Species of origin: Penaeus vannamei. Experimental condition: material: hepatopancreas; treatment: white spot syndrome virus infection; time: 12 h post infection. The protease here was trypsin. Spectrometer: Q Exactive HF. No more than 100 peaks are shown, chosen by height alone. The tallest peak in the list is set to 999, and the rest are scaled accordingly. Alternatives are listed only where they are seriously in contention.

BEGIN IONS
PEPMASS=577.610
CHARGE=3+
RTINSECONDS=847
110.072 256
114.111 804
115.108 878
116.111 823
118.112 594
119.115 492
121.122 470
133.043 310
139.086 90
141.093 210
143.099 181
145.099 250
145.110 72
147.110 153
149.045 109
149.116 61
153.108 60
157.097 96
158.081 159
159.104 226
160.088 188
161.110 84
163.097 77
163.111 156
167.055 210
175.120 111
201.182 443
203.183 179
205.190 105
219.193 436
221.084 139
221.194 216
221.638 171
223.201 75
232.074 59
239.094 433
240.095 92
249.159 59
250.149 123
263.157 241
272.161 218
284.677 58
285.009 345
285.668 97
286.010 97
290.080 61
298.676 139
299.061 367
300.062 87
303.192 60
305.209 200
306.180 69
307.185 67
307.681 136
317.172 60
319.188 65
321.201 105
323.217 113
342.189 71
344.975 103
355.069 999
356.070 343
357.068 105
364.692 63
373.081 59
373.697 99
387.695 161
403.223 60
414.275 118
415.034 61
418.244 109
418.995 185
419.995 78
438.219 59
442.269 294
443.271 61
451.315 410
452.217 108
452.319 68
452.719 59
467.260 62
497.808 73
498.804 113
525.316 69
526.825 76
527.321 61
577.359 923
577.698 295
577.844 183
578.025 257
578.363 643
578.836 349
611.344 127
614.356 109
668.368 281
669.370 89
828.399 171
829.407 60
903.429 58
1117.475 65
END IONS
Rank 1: (itraq8)-HTAC(cam)EC(cam)GC(cam)K(itraq8), probability 99%
Mods: an iTRAQ 8-plex tag on the N-terminus, carbamidomethylation on C4, carbamidomethylation on C6, carbamidomethylation on C8 and an iTRAQ 8-plex tag on K9 | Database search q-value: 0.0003 | Source protein: Vascular endothelial growth factor 2 (VEGF2, A0A0S1LII1) | Location: 231-239 | Protein's organism: Penaeus vannamei | Measured neutral mass: 1729.808 Da | Residues the ladder does not order: none
Fragment annotation: 110.07 (imm(H)); 114.11 (tag reporter); 115.11 (tag reporter); 116.11 (tag reporter); 118.11 (tag reporter); 119.12 (tag reporter); 121.12 (tag reporter); 133.04 (imm(C(cam))); 221.64 (b1++); 263.16 (b2-H2O++); 272.16 (b2++); 298.68 (b3-H2O++); 306.18 (y2++); 307.68 (b3++); 387.70 (b4++); 414.28 (a1); 442.27 (b1); 443.27 (b1 isotope); 451.32 (y1); 452.22 (b5++); 452.32 (y1 isotope); 452.72 (b5++ isotope); 525.32 (b2-H2O); 611.34 (y2); 614.36 (b3); 668.37 (y3); 669.37 (y3 isotope); 828.40 (y4); 829.41 (y4 isotope); 903.43 (b5); 1117.48 (y6)